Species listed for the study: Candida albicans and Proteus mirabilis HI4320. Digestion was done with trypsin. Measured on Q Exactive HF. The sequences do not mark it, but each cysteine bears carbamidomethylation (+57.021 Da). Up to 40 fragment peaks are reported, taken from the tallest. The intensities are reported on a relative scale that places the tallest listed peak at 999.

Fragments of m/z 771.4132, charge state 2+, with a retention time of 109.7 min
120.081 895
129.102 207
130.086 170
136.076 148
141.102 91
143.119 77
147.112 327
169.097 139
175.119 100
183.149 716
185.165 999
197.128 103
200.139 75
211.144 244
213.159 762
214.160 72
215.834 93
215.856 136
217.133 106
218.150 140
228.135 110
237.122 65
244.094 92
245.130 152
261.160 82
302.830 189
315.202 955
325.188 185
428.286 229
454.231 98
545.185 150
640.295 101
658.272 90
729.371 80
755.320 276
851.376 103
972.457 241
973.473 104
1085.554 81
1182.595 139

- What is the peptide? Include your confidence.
  VLFPINEGEDIPAK (99%)

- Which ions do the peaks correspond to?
  147.112 y1
218.150 y2
315.202 y3
428.286 y4
729.371 y7
972.457 y9
1085.554 y10
1182.595 y11
213.159 b2
129.102 y1-H2O
130.086 y1-NH3
200.139 y2-H2O
185.165 a2
141.102 PA-CO internal
169.097 PA internal
183.149 PI-CO internal
211.144 PI internal
217.133 FP-CO internal
228.135 IN internal
244.094 NE internal
245.130 FP internal
261.160 LF internal
325.188 PIN internal
454.231 PINE internal
640.295 PINEGE internal
120.081 imm(F)

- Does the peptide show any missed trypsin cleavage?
  Missed sites: 0.

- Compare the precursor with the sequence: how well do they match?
  Compared with the calculated m/z (771.4141), the error amounts to -1.2 ppm.

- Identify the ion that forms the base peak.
  The ion at m/z 185.165 is a2, corresponding to the first 2 residues (VL), charge 1+, minus CO.

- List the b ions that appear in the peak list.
  b2.